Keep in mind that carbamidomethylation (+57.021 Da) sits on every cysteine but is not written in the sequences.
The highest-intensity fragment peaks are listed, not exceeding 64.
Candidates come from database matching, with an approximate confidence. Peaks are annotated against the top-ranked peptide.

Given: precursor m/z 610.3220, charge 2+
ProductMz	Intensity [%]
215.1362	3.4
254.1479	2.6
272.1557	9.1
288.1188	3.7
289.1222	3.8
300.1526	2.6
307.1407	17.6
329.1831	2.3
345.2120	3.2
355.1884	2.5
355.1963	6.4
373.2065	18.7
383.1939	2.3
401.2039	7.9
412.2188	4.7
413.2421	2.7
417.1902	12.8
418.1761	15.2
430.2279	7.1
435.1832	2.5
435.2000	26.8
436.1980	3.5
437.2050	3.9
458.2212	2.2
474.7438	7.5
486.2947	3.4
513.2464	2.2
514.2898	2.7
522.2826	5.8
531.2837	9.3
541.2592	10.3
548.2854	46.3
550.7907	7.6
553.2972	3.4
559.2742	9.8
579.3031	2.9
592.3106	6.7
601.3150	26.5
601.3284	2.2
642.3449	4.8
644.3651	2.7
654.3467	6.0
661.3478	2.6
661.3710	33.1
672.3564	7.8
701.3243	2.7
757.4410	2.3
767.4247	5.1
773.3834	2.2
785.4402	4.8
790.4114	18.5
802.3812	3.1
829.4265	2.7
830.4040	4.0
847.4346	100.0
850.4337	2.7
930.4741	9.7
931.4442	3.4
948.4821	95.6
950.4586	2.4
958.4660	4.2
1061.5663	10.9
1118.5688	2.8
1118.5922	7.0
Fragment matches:
* 307.1407 = y2 +CK
* 435.2000 = y3 +Q
* 548.2854 = y4 +L
* 661.3710 = y5 +I
* 790.4114 = y6 +E
* 847.4346 = y7 +G
* 948.4821 = y8 +T
* 474.7438 = y8 2+
* 1061.5663 = y9 +L
* 531.2837 = y9 2+
* 1118.5922 = y10 +G
* 272.1557 = b3 +TGL
* 373.2065 = b4 +T
* 430.2279 = b5 +G
* 559.2742 = b6 +E
* 672.3564 = b7 +I
* 785.4402 = b8 +L
* 417.1902 = y3-H2O
* 418.1761 = y3-NH3
* 773.3834 = y6-NH3
* 829.4265 = y7-H2O
* 830.4040 = y7-NH3
* 930.4741 = y8-H2O
* 931.4442 = y8-NH3
* 522.2826 = y9-H2O 2+
* 550.7907 = y10-H2O 2+
* 254.1479 = b3-H2O
* 355.1963 = b4-H2O
* 412.2188 = b5-H2O
* 541.2592 = b6-H2O
* 654.3467 = b7-H2O
* 767.4247 = b8-H2O
* 345.2120 = a4
* 644.3651 = a7
* 757.4410 = a8
* 601.3150 = p-H2O 2+
* 288.1188 = int. TGE
* 300.1526 = int. GEI
* 329.1831 = int. GLTG
* 401.2039 = int. LTGE
* 413.2421 = int. GEIL
Assignment: TGLTGEILQCK (prob. 99%)
Modified residues: only the fixed ones; Chemical formula: C51H90N14O18S; Precursor mass error: +1.3 ppm; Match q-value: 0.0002; Protein match: Small ribosomal subunit protein eS28 (rps28e, A0ABY6HNA2); Taxon: Candidatus Lokiarchaeum

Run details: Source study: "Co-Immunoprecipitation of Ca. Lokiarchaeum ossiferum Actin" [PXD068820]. The sample analysed here came from Candidatus Lokiarchaeum ossiferum. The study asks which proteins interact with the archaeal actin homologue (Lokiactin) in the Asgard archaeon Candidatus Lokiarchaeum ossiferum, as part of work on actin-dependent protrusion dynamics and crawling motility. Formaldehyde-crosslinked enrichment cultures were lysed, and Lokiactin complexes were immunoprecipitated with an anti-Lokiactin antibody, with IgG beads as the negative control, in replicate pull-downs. Sample details: material: formaldehyde-crosslinked cell lysate; treatment: IgG beads (control); extract: immunoprecipitation, on-bead digest. Cleavage enzyme: trypsin. Note that the instrument was timsTOF HT.